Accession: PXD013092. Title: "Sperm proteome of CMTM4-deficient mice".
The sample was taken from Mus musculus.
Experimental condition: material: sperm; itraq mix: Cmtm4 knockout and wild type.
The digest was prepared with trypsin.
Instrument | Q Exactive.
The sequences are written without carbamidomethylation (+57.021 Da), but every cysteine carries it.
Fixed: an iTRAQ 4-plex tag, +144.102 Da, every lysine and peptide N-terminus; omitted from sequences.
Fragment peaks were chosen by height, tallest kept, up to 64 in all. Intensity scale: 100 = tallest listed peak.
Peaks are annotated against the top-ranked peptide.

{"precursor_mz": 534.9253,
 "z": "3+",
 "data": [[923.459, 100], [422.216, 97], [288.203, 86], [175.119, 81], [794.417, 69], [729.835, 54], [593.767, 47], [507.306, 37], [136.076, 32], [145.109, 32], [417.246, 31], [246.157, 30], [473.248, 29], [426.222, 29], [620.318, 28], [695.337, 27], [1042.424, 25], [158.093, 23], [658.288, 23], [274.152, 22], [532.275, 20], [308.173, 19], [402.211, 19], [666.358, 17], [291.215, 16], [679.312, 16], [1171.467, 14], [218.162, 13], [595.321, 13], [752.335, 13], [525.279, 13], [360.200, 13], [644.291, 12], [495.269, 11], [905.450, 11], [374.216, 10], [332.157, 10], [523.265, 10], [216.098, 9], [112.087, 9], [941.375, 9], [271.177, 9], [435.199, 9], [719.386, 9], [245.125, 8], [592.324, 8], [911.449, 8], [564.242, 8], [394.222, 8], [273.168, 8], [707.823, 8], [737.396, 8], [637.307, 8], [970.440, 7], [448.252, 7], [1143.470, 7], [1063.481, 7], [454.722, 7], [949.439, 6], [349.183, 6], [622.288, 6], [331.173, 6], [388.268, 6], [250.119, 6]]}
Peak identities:
ion	m/z
R-NH3 immonium	112.087
Y immonium	136.076
intact tag	145.109
y1-NH3	158.093
y1	175.119
a1	218.162
b1	246.157
y2-NH3	271.177
y2	288.203
b2	360.200
y3	417.246
y6++	426.222
int DRY	435.199
b6++	454.722
a3	495.269
b3	523.265
y4	532.275
int RYDE	564.242
b8++	593.767
y9++	622.288
b4	637.307
b9++	658.288
y10++	679.312
y5	695.337
b5	752.335
y7-NH3	949.439
y8-NH3	1063.481
Interpretation: TNYNDRYDEIR - 99%
Elemental formula: C65[13C]3H103N20[15N]O24
Calculated monoisotopic mass: 1601.7556 Da
Precursor mass error: -0.9 ppm
Explained intensity: 45%
Cleavages seen: 10 of 10
Protein's organism: Mus musculus